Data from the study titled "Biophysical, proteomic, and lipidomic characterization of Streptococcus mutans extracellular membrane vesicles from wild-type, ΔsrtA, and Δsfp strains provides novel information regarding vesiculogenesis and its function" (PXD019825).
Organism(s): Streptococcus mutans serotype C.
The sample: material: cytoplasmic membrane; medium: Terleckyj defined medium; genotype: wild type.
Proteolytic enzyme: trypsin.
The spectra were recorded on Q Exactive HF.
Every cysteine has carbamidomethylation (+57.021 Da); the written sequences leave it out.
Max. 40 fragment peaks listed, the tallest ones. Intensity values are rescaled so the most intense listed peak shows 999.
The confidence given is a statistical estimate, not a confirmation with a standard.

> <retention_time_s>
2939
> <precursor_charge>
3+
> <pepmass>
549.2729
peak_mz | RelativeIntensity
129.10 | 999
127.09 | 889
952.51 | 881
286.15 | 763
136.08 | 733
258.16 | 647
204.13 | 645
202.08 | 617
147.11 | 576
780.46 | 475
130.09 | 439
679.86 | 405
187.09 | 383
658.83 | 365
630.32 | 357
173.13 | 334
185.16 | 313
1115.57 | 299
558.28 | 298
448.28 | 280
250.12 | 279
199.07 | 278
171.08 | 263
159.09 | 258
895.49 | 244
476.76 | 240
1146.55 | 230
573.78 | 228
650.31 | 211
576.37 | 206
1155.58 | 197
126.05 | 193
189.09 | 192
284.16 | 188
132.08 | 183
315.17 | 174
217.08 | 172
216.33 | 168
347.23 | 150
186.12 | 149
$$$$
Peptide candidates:
* ESISNYGDGFKTSLK (confidence 99%)
Modifications: none; Precursor mass error: -1.6 ppm; Intensity explained: 53%; Bond coverage: 10 of 14; Protein: MFS transporter (IGS65_006205, A0AAX1K0G0); Position in protein: 359-373; Taxon: Streptococcus mutans; Order not shown by the fragments: E1-S2, S4-N5, G9-F10, S13-L14
Peak labels: y1-H2O = 129.10, y9 = 952.51, imm Y = 136.08, internal SN = 202.08, y1 = 147.11, y7 = 780.46, y1-NH3 = 130.09, y12 2+ = 658.83, y10 = 1115.57, y10 2+ = 558.28, y4 = 448.28, b2-H2O = 199.07, y8 = 895.49, y9 2+ = 476.76, y12-NH3 2+ = 650.31, y5 = 576.37, a2 = 189.09, internal ISN = 315.17, b2 = 217.08, y3 = 347.23